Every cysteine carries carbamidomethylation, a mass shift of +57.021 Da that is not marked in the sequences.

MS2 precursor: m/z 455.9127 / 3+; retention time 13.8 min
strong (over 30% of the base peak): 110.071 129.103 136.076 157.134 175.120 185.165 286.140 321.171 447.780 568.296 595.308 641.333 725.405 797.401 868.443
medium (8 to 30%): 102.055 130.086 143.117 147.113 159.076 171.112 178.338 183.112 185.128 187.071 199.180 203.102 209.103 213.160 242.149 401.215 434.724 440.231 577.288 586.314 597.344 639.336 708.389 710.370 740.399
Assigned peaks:
- y(1)+, 175.120
- y(3)+, 440.231
- y(4)+, 568.296
- y(5)+, 639.336
- y(6)+, 710.370
- y(7)+, 797.401
- y(8)+, 868.443
- y(8)++, 434.724
- y(11)++, 577.288
- b(2)+, 213.160
- a(2)+, 185.165
- internal-GEV, 286.140
- Imm-E, 102.055
- Imm-H, 110.071
Peptide: VIGEVASAAQHQR, probability 99%
Modifications: none | Monoisotopic mass: 1364.7161 Da | Explained intensity: 40% | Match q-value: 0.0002 | Protein: Methyl-accepting chemotaxis protein (VC_A0658, Q9KLT3) | Organism: Vibrio cholerae | Residues the ladder does not order: V1-I2, G3-V5, H11-Q12

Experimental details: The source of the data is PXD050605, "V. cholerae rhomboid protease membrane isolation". The specimen is from Vibrio cholerae O1 biovar El Tor str. N16961. Recorded for this sample: strain: N16961; material: membrane fraction; fraction: gel band 10. Proteins were proteolysed with trypsin. Source instrument: Orbitrap Fusion Lumos.